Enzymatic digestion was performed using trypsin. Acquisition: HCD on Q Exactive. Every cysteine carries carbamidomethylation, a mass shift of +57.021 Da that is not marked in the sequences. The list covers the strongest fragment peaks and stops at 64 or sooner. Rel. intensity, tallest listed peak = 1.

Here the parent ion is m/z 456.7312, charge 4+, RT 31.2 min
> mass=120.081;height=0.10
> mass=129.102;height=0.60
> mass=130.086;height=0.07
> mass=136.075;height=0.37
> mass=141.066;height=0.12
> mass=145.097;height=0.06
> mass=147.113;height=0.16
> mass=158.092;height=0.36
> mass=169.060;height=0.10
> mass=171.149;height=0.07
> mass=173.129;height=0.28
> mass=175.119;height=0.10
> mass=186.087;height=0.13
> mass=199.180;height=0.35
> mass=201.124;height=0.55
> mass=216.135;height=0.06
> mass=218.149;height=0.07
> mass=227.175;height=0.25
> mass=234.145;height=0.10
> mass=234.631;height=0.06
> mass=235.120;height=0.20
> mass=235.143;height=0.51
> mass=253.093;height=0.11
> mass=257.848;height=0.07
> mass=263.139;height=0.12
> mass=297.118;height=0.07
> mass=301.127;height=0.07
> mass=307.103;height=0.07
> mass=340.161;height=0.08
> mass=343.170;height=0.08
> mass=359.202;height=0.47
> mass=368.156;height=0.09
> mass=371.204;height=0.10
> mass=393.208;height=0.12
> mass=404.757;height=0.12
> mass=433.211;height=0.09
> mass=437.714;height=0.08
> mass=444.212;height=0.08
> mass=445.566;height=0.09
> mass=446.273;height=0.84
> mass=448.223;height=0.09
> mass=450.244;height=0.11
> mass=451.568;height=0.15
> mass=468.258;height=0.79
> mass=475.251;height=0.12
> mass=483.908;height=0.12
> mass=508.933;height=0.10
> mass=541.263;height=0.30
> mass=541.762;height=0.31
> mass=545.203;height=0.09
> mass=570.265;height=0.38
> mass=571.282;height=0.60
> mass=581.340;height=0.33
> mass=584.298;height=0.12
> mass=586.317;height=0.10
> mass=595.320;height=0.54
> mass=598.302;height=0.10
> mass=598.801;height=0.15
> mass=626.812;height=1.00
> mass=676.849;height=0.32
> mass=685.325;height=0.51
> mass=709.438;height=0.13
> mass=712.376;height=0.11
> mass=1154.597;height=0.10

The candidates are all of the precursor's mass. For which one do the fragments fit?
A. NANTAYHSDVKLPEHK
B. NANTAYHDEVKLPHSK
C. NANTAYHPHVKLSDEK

It is B, NANTAYHDEVKLPHSK. Matches (b and y ions) = 8 for A, 15 for B and 8 for C.

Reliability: 0.99
Fragment assignments: 129.102 -> y1-H2O; 130.086 -> y1-NH3; 136.075 -> imm Y; 147.113 -> y1; 158.092 -> a2; 169.060 -> b2-NH3; 186.087 -> b2; 216.135 -> y2-H2O; 234.145 -> y2; 234.631 -> y4++; 371.204 -> y3; 404.757 -> y7++; 450.244 -> y4-H2O; 451.568 -> y11+++; 468.258 -> y4; 475.251 -> y12+++; 508.933 -> y13+++; 545.203 -> int(YHDE); 581.340 -> y5; 586.317 -> y10-H2O++; 595.320 -> y10++; 676.849 -> y11++; 709.438 -> y6; 712.376 -> y12++